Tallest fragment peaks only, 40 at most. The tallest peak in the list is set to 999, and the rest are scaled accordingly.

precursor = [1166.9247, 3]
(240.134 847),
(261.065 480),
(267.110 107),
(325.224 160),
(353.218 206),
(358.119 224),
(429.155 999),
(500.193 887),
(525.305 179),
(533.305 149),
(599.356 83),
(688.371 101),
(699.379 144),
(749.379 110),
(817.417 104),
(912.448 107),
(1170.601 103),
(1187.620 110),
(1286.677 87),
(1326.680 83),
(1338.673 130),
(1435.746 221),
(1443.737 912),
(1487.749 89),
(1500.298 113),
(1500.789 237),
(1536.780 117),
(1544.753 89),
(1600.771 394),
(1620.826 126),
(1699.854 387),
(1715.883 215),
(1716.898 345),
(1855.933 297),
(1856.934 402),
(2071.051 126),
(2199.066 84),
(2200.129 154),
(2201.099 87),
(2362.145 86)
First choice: (carb)-GC(cam)PAALPLSNLYETLGVVGSTTTQLYTDRTEK, 40%
Fragment annotation:
m/z 240.134: int PAA
m/z 261.065: b2
m/z 353.218: int PAAL
m/z 358.119: b3
m/z 429.155: b4
m/z 500.193: b5
m/z 525.305: int PLSNL
m/z 533.305: y4
m/z 688.371: int PLSNLY
m/z 749.379: y6
m/z 912.448: y7
m/z 1338.673: y24^2+
m/z 1443.737: y26^2+
m/z 1500.298: y27^2+
m/z 1500.789: y27^2+ isotope
m/z 1600.771: y14
m/z 1699.854: y15
m/z 1855.933: y17
m/z 1856.934: y17 isotope

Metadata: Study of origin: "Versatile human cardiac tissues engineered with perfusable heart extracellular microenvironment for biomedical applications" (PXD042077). This sample is of Sus scrofa domesticus origin. Sample details: material: decellularized heart extracellular matrix hydrogel. Digestion was done with trypsin. Fragment spectra were generated by HCD and measured on Q Exactive HF.